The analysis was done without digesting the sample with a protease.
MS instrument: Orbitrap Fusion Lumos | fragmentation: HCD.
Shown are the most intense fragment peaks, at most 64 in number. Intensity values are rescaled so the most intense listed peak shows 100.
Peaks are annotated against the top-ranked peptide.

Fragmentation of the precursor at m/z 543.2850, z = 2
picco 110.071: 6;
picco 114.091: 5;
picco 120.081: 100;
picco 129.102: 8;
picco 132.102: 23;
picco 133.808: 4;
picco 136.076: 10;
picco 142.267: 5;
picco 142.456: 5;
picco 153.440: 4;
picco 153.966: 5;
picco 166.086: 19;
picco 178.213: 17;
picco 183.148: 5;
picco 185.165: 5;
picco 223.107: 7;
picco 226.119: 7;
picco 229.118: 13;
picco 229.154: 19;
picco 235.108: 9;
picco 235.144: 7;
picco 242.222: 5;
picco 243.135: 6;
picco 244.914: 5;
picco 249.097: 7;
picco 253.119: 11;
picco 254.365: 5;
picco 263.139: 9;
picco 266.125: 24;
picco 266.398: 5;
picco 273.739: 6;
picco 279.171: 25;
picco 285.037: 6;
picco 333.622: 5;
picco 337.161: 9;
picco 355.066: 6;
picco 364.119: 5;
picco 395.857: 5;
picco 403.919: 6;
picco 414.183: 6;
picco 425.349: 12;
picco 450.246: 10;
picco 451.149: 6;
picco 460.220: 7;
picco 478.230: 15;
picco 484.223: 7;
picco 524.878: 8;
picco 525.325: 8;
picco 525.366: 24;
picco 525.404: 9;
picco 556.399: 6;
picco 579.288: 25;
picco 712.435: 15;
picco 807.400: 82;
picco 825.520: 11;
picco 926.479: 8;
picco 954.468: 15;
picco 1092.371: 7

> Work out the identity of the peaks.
{"y1 +L": 132.102, "y2 +F": 279.171, "b2 +HQ": 266.125, "b3 +A": 337.161, "b4 +L": 450.246, "b5 +E": 579.288, "b7 +LD": 807.400, "b8 +F": 954.468, "y1-H2O": 114.091, "b2-NH3": 249.097, "a8": 926.479, "internal-LD": 229.118, "internal-LE": 243.135, "immonium H": 110.071, "immonium F": 120.081}

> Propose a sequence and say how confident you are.
HQALELDFL, 0.99

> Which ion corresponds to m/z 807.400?
The peak at m/z 807.400 is the ion b7, which here means the first 7 residues (HQALELD), charge 1+.